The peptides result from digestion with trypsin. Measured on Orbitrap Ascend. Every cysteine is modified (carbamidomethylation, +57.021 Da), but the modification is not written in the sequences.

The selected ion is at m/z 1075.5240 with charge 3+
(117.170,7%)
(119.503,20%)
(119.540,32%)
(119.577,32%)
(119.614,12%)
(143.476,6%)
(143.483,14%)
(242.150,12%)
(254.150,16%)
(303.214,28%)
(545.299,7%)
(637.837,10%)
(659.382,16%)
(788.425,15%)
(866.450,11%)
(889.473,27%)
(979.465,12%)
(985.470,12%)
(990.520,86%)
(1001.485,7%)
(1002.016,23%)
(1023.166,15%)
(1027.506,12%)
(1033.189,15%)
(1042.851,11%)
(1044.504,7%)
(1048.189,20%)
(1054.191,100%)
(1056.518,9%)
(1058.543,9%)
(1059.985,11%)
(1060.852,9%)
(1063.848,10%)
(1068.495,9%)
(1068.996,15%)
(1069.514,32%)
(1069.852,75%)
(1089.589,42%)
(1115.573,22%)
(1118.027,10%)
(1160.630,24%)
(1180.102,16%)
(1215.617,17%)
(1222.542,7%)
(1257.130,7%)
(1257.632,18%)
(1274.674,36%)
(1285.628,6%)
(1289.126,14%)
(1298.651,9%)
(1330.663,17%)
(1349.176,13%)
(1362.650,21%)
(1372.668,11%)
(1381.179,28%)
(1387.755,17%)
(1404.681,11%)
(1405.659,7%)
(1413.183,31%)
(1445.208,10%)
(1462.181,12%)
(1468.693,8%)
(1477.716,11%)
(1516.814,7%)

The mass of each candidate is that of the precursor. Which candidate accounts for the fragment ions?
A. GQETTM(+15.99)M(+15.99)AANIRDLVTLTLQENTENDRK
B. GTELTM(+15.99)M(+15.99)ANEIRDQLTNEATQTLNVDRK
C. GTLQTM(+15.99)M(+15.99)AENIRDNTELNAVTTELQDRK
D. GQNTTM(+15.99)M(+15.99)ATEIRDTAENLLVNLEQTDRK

Candidate C.

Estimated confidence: near certain, 99%
Interpreted peaks: 242.150 (internal-LQ), 254.150 (b_3-H2O), 303.214 (y_2), 545.299 (y_9++), 637.837 (y_11++), 659.382 (y_5), 788.425 (y_6), 866.450 (y_15++), 889.473 (y_7), 990.520 (y_8), 1002.016 (y_17++), 1054.191 (precursor-CH4SO+++), 1056.518 (y_27+++), 1058.543 (y_18++), 1059.985 (b_19-NH3++), 1068.495 (b_19++), 1068.996 (b_19++ iso1), 1069.514 (precursor-H2O+++), 1069.852 (precursor-NH3+++), 1089.589 (y_9), 1115.573 (y_19++), 1118.027 (b_20++), 1160.630 (y_10), 1180.102 (y_20++), 1215.617 (y_21++), 1222.542 (b_11), 1257.130 (y_22-CH4SO++), 1257.632 (y_11-NH3), 1274.674 (y_11), 1289.126 (y_22++), 1362.650 (y_23++), 1381.179 (y_24-CH4SO++), 1387.755 (y_12), 1404.681 (y_24-NH3++), 1413.183 (y_24++), 1468.693 (y_25-NH3++), 1516.814 (y_13)